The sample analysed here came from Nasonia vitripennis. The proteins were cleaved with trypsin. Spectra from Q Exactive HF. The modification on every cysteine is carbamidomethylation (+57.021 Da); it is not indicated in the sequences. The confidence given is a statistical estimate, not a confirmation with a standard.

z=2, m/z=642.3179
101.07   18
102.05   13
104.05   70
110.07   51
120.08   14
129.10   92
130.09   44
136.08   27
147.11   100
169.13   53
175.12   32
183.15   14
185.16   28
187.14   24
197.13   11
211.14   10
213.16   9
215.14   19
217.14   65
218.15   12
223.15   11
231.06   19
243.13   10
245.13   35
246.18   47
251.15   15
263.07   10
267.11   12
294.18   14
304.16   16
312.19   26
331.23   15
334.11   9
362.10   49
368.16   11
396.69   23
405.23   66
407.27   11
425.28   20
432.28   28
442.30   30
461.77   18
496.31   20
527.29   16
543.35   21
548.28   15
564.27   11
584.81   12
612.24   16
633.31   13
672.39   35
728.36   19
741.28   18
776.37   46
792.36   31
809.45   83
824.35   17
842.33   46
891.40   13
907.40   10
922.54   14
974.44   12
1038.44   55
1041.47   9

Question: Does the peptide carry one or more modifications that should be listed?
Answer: No reportable modification.

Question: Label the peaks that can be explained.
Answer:
mz,ion
147.11,y1+
246.18,y2+
442.30,y4+
543.35,y5+
672.39,y6+
809.45,y7+
405.23,y7++
922.54,y8+
461.77,y8++
527.29,y9++
584.81,y10++
231.06,b2+
362.10,b3+
612.24,b5+
741.28,b6+
842.33,b7+
1038.44,b9+
129.10,y1-H2O+
130.09,y1-NH3+
425.28,y4-NH3+
334.11,a3+
633.31,parent-H2O++
169.13,internal PV-CO
197.13,internal PV
217.14,internal MI-CO
223.15,internal IH-CO
245.13,internal MI
251.15,internal IH
267.11,internal HE
368.16,internal HET
102.05,imm E
104.05,imm M
110.07,imm H

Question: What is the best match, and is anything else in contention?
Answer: DDMIHETPVVK (99%)

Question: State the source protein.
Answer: Cytochrome b-c1 complex subunit 7 (100113761, A0A7M7QTR4), residues 45 to 55.

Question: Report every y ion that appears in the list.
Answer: y1, y2, y4, y5, y6, y7, y8, y9 and y10.

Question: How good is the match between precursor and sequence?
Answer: theoretical_mz=642.3186; error=-1.2 ppm.